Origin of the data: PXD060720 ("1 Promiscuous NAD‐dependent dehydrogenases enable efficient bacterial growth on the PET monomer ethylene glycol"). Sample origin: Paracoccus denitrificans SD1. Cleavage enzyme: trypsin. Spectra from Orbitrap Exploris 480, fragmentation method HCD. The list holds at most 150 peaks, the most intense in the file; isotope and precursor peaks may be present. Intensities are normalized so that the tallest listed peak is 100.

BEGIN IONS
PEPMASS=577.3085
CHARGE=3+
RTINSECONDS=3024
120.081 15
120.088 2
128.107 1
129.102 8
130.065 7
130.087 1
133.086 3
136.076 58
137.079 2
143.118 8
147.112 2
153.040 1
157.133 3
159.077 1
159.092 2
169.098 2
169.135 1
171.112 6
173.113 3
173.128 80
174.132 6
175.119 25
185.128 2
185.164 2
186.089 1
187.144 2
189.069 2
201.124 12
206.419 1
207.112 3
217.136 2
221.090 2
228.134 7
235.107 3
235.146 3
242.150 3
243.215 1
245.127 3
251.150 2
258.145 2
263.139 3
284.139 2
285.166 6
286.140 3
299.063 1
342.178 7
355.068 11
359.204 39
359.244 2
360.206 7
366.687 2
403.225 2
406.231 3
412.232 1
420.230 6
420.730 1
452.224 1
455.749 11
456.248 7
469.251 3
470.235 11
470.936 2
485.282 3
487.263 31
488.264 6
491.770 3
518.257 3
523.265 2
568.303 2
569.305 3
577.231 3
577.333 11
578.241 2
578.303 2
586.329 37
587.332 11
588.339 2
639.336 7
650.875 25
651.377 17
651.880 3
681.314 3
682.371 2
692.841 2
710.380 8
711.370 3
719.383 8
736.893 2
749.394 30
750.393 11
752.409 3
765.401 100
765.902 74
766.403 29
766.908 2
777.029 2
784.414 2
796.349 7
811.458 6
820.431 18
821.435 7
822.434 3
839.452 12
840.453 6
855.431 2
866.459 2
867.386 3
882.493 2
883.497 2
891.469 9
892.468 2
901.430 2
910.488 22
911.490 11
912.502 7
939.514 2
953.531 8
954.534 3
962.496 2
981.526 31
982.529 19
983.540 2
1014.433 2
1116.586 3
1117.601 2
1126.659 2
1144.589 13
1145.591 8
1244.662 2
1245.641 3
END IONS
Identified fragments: [(175.119, "y1 +R"), (359.204, "y3 +PS"), (487.263, "y4 +Q"), (586.329, "y5 +V"), (749.394, "y6 +Y"), (820.431, "y7 +A"), (891.469, "y8 +A"), (1245.641, "y11 +PWA"), (736.893, "y13^2+ +AR"), (765.401, "y14^2+ +G"), (201.124, "b2 +SL"), (258.145, "b3 +G"), (485.282, "b5 +AR"), (839.452, "b8 +PWA"), (420.230, "b8^2+"), (910.488, "b9 +A"), (455.749, "b9^2+"), (981.526, "b10 +A"), (1144.589, "b11 +Y"), (245.127, "y2-NH3"), (342.178, "y3-NH3"), (469.251, "y4-H2O"), (470.235, "y4-NH3"), (569.305, "y5-NH3"), (366.687, "y6-NH3^2+"), (173.128, "a2"), (811.458, "a8"), (882.493, "a9"), (953.531, "a10"), (207.112, "internal-AY-CO"), (228.134, "internal-VQ"), (235.107, "internal-AY"), (235.146, "internal-YV-CO"), (242.150, "internal-LGA"), (263.139, "internal-YV"), (284.139, "internal-PW"), (285.166, "internal-GAR"), (136.076, "immonium Y"), (159.092, "immonium W"), (137.079, "immonium Y 13C"), (174.132, "a2 13C"), (360.206, "y3 13C"), (420.730, "b8^2+ 13C"), (456.248, "b9^2+ 13C"), (488.264, "y4 13C"), (587.332, "y5 13C"), (588.339, "y5 13C2"), (750.393, "y6 13C"), (765.902, "y14^2+ 13C"), (766.403, "y14^2+ 13C2"), (766.908, "y14^2+ 13C3"), (821.435, "y7 13C"), (822.434, "y7 13C2"), (840.453, "b8 13C"), (883.497, "a9 13C"), (892.468, "y8 13C"), (911.490, "b9 13C"), (912.502, "b9 13C2"), (954.534, "a10 13C"), (982.529, "b10 13C"), (983.540, "b10 13C2"), (1145.591, "b11 13C")]
Suggested sequence: SLGARPWAAAYVQPSR
Confidence in the match: 0.99
PTMs: none
Molecular formula: C78H120N24O21
Calculated mass: 1728.9060 Da
Precursor mass error: -1.3 ppm
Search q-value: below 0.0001
Taxon: Paracoccus denitrificans
Measured neutral mass: 1728.904 Da
Further peaks fit a co-eluting peptide: AVNHTPVFADYDIDR [z=3] - b2 171.112, y4 518.257, b5 523.265, b7 719.383, y6 796.349, y7 867.386